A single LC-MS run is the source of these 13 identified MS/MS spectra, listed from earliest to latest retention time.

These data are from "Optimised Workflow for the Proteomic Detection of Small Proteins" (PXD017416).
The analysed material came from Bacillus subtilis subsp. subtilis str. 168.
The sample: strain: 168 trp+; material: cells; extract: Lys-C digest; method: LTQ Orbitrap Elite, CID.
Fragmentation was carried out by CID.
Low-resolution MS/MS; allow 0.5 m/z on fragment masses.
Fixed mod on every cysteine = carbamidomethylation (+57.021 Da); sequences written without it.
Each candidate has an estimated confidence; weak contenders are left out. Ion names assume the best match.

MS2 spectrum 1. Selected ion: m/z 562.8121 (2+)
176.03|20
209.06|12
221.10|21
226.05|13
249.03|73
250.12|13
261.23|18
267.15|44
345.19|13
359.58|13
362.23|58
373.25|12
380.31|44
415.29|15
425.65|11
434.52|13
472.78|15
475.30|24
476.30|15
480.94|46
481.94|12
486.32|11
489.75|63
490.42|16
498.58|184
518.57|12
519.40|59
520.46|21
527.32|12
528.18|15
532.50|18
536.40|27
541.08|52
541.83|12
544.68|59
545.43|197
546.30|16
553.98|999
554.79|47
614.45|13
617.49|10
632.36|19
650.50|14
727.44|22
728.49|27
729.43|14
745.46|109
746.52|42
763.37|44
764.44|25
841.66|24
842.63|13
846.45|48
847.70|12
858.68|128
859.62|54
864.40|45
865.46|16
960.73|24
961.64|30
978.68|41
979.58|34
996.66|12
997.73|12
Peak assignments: {"y4": 475.30, "y6 +NR": 745.46, "y7 +I": 858.68, "y8^2 +H": 498.58, "b2 +EH": 267.15, "b3 +I": 380.31, "b6 +NRI": 763.37, "b7 +T": 864.40, "y6-18": 727.44, "y6-17": 728.49, "y7-17": 841.66, "b2-18": 249.03, "b7-18": 846.45, "b8-17": 961.64, "p-18^2": 553.98, "y6-17 M+1": 729.43, "b6 M+1": 764.44, "y7-17 M+1": 842.63, "y7 M+1": 859.62, "b7 M+1": 865.46}
Assignment: EHINRITNK - 99%

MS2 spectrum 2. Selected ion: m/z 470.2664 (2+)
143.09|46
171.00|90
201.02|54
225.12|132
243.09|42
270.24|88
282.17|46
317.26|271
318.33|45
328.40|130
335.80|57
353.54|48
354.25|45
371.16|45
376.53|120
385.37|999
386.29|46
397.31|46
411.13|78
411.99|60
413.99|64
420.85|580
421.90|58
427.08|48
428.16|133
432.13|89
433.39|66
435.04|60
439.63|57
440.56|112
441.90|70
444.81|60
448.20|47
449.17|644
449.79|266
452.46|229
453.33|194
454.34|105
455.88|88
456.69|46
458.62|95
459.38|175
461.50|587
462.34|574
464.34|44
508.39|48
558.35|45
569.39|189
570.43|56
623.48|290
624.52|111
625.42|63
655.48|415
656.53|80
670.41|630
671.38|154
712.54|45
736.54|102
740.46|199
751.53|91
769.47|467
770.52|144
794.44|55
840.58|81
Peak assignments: {"y3 +LGK": 317.26, "y5 +HD": 569.39, "y6 +T": 670.41, "y6^2": 335.80, "y7 +V": 769.47, "y7^2": 385.37, "y8 +A": 840.58, "y8^2": 420.85, "b3 +VAV": 270.24, "b4 +T": 371.16, "b5 +H": 508.39, "b6 +D": 623.48, "b7 +L": 736.54, "a2": 143.09, "p-18^2": 461.50, "y5 M+1": 570.43, "b6 M+1": 624.52, "y6 M+1": 671.38, "y7 M+1": 770.52}
Assignment: VAVTHDLGK - 99%

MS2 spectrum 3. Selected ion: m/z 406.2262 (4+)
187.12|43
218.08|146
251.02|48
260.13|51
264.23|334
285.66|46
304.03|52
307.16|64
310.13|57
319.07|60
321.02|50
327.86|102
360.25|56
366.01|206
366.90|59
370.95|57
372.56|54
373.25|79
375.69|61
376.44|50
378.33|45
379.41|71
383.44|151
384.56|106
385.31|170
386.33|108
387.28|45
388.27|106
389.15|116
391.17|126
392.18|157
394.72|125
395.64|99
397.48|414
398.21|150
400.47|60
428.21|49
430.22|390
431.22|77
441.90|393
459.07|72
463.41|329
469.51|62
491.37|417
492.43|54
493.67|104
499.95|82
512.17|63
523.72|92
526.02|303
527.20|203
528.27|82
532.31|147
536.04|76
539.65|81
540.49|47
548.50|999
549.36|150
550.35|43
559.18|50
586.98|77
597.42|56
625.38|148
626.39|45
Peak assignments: {"y2 +AK": 218.08, "y4 +PD": 430.22, "y5^2 +P": 264.23, "b7^2": 385.31, "b8^2 +I": 441.90, "b9^2 +V": 491.37, "b10^2 +N": 548.50, "b10^3": 366.01, "y4 M+1": 431.22}
Assignment: AAHGLRYIVNPPDAK - 99%

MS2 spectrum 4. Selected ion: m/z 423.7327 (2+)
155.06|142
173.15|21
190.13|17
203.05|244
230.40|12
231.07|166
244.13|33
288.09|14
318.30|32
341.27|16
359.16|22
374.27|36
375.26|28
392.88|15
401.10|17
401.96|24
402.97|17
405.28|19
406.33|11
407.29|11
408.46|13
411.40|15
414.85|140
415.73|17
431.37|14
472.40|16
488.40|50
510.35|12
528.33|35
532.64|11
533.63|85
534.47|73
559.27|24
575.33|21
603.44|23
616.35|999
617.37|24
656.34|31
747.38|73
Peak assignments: {"y2 +PK": 244.13, "y4 +IM": 488.40, "y5 +A": 559.27, "y6 +G": 616.35, "y7 +M": 747.38, "y7^2": 374.27, "b2 +VM": 231.07, "b4 +GA": 359.16, "b6 +IM": 603.44, "a2": 203.05, "a6": 575.33, "p-18^2": 414.85, "y6 M+1": 617.37}
Assignment: VMGAIMPK - 99%

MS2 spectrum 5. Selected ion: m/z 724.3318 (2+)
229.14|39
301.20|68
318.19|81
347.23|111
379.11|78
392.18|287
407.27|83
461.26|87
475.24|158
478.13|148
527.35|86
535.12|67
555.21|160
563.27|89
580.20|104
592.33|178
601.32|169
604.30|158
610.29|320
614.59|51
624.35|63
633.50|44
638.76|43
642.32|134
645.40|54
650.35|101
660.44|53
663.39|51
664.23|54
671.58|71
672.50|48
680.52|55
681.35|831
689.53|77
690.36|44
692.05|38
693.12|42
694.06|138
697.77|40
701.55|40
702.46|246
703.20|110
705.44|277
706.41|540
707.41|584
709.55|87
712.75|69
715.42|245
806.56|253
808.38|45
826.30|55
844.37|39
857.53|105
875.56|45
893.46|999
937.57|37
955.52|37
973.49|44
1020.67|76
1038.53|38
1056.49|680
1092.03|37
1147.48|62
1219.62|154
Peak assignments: {"y3 +GPK": 301.20, "y5 +SS": 475.24, "y6 +E": 604.30, "y7 +T": 705.44, "y8 +T": 806.56, "y9 +S": 893.46, "y10 +Y": 1056.49, "y11 +Y": 1219.62, "y11^2": 610.29, "b2 +DL": 229.14, "b3 +Y": 392.18, "b4 +Y": 555.21, "b5 +S": 642.32, "b7 +TT": 844.37, "b8 +E": 973.49, "b10 +SS": 1147.48, "y9-18": 875.56, "y10-18": 1038.53, "y11-18^2": 601.32, "b5-18": 624.35, "b7-18": 826.30, "b8-18": 955.52, "a4": 527.35, "p-18^2": 715.42}
Assignment: DLYYSTTESSGPK - 99%

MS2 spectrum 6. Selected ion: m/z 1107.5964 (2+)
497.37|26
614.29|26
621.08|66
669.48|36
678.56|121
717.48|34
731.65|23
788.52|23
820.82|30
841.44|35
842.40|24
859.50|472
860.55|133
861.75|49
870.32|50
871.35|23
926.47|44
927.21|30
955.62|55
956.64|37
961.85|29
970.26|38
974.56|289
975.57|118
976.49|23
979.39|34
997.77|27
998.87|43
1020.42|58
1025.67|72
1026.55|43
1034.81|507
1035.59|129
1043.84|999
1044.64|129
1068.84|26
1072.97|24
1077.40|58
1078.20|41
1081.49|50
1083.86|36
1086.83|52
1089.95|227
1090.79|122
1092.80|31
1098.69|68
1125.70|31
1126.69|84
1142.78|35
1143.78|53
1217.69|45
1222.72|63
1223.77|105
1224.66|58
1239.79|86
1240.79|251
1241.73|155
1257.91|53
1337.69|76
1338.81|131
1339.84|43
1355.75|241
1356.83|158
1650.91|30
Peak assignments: {"y7": 717.48, "y8 +A": 788.52, "y9 +A": 859.50, "y10 +D": 974.56, "y13 +AGD": 1217.69, "b6": 614.29, "b9 +INR": 997.77, "b11 +AG": 1125.70, "b12 +D": 1240.79, "b13 +D": 1355.75, "b21^2": 1034.81, "b12-18": 1222.72, "b12-17": 1223.77, "b13-18": 1337.69, "b13-17": 1338.81, "b17-17": 1650.91, "b13^2 or y14-18^2": 678.56, "p-18^2": 1098.69, "y9 M+1": 860.55, "y10 M+1": 975.57, "b12-17 M+1": 1224.66, "b12 M+1": 1241.73, "b13-17 M+1": 1339.84, "b13 M+1": 1356.83}
Assignment: LSSGLRINRAGDDAAGLAISEK - 99%

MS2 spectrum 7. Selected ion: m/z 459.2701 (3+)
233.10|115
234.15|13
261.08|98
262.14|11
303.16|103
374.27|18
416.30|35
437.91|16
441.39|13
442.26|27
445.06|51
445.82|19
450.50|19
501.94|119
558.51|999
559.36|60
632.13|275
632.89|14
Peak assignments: {"y8^2": 445.06, "b2 +IF": 261.08, "a2": 233.10, "y9^2 or b9^2": 501.94, "y10^2 or b5": 558.51, "y11^2 or y5": 632.13}
Assignment: IFLLASVEERAK - 90%

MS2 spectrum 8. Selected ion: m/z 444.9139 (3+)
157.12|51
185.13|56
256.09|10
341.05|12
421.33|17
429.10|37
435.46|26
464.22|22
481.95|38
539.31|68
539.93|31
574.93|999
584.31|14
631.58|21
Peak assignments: {"y4": 464.22, "y9^2": 481.95, "y10^2 +D": 539.31, "y11^2 +A": 574.93, "y12^2 +L": 631.58, "b2 +AL": 185.13, "b3 +A": 256.09, "b9^2": 435.46, "a2": 157.12}
Assignment: ALADAAREAGLKF - 99%

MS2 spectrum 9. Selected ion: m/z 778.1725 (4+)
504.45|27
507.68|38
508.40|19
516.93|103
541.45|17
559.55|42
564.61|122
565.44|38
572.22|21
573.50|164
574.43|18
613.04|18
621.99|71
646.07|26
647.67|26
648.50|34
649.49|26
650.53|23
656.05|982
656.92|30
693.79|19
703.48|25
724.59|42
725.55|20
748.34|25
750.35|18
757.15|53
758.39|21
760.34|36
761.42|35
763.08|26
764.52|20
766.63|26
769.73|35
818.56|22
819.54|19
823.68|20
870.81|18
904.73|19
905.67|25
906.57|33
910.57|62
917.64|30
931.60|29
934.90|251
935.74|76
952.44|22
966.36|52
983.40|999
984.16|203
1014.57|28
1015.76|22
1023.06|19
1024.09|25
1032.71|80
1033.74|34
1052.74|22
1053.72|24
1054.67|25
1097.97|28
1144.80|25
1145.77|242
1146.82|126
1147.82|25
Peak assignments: {"y8": 952.44, "y17^2": 934.90, "y18^2 +P": 983.40, "y18^3": 656.05, "b6": 703.48, "b8 +LT": 917.64, "b9 +D": 1032.71, "b9^2": 516.93, "b10 +I": 1145.77, "b10^2": 573.50, "b10-18^2": 564.61, "b9 M+1": 1033.74, "b10 M+1": 1146.82}
Assignment: TLGRFQLTDIPPAPRGVPQIEVSFDIDK - 90%

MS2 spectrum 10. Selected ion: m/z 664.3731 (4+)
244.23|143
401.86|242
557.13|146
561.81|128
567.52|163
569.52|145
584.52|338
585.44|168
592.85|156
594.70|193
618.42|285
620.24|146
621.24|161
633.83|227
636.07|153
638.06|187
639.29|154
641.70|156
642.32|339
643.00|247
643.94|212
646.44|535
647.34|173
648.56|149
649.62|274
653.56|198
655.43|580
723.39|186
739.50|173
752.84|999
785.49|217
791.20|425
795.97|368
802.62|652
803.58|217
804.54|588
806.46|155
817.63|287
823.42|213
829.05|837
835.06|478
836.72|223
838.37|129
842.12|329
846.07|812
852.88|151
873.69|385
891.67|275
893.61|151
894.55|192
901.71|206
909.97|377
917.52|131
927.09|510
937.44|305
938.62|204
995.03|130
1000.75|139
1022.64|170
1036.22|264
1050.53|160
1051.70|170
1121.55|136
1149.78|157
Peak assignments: {"y2 +PK": 244.23, "y5 +INI": 584.52, "y6 +A": 655.43, "y7 +F": 802.62, "y7^2": 401.86, "y8 +A": 873.69, "y14^2": 817.63, "y15^2 +G": 846.07, "y16^2 +Q": 909.97, "y18^2 +GL": 995.03, "y21^3 +PAV": 752.84, "y22^3 +D": 791.20, "y23^3 +I": 829.05, "b6": 567.52, "b8 +VG": 723.39, "b9 +L": 836.72, "b12^2 +QGY": 592.85, "b16^2": 835.06, "b17^2 +I": 891.67, "b18^2 +A": 927.09, "b19^2 +F": 1000.75, "b22^2 +AIN": 1149.78, "y5 M+1": 585.44, "y7 M+1": 803.58}
Assignment: AVIDPAVGLQGYQAREIAFAINIPK - 99%

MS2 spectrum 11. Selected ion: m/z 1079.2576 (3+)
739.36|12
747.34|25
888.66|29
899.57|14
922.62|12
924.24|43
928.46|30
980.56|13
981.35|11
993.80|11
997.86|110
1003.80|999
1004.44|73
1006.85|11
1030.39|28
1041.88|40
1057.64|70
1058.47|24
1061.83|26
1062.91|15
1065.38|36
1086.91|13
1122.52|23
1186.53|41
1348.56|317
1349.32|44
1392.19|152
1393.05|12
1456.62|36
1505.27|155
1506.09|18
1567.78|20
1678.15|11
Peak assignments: {"y15^2": 888.66, "y16^2 +A": 924.24, "y18^2 +VI": 1030.39, "y20^2 +AI": 1122.52, "y21^2 +Q": 1186.53, "y24^2 +PNI": 1348.56, "y25^2 +S": 1392.19, "y25^3": 928.46, "y26^2 +E": 1456.62, "y27^2 +P": 1505.27, "y27^3": 1003.80, "y28^3 +N": 1041.88, "y27-18^3": 997.86}
Assignment: INPESPNIQAIVIAPTRELAIQVSEELYK - 90%

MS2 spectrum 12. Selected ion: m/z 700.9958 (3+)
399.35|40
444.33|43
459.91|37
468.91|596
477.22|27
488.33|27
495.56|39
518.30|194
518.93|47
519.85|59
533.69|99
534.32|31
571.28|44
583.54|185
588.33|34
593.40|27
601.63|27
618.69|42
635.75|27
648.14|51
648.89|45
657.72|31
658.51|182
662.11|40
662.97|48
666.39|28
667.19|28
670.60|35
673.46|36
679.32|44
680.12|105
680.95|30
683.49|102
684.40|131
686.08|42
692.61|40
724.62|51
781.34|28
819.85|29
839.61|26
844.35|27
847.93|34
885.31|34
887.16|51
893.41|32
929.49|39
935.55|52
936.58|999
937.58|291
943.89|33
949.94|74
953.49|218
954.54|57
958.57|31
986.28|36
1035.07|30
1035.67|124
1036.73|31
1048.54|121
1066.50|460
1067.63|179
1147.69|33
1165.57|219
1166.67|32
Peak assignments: {"y5": 593.40, "y6 +M": 724.62, "y7 +D": 839.61, "y8 +P": 936.58, "y8^2": 468.91, "y9 +V": 1035.67, "y9^2": 518.30, "b6": 781.34, "b8 +DG": 953.49, "b9 +I": 1066.50, "b9^2": 533.69, "b10 +V": 1165.57, "b10^2": 583.54, "b9-18": 1048.54, "y8 M+1": 937.58, "b8 M+1": 954.54, "y9 M+1": 1036.73, "b9 M+1": 1067.63, "b10 M+1": 1166.67}
Assignment: TFACDWDGIVPDMYILGK - 90%

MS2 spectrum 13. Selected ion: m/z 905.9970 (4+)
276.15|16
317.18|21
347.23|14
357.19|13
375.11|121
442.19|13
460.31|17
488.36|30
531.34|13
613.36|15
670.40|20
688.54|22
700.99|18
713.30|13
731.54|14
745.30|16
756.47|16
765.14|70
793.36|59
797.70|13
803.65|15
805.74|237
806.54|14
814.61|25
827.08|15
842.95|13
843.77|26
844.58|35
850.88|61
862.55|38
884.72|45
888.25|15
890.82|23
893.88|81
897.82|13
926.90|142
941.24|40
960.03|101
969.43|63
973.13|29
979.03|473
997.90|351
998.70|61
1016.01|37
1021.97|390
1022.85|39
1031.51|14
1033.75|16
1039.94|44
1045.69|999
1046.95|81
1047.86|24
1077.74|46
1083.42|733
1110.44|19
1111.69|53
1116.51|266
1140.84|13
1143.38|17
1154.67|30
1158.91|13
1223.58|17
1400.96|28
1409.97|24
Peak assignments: {"y3 +LGK": 317.18, "y10": 1045.69, "y15^2": 805.74, "y18^2 +LTL": 969.43, "y19^2 +G": 997.90, "y22^3 +RQV": 793.36, "y25^3 +EAT": 893.88, "y26^3 +V": 926.90, "y28^3 +GV": 979.03, "y29^3 +E": 1021.97, "y31^3 +IA": 1083.42, "y33^3 +DV": 1154.67, "b3 +CDV": 375.11, "b4 +I": 488.36, "b6 +AE": 688.54, "b14^2": 765.14, "b15^2 +V": 814.61, "b26^2": 1409.97, "b6-18": 670.40, "y18-18^2 or y27^3": 960.03, "y20^2 or b20-17^2": 1046.95}
Assignment: CDVIAEGVVEATRQVGLTLPLVVRLEGTNVDLGK - 99%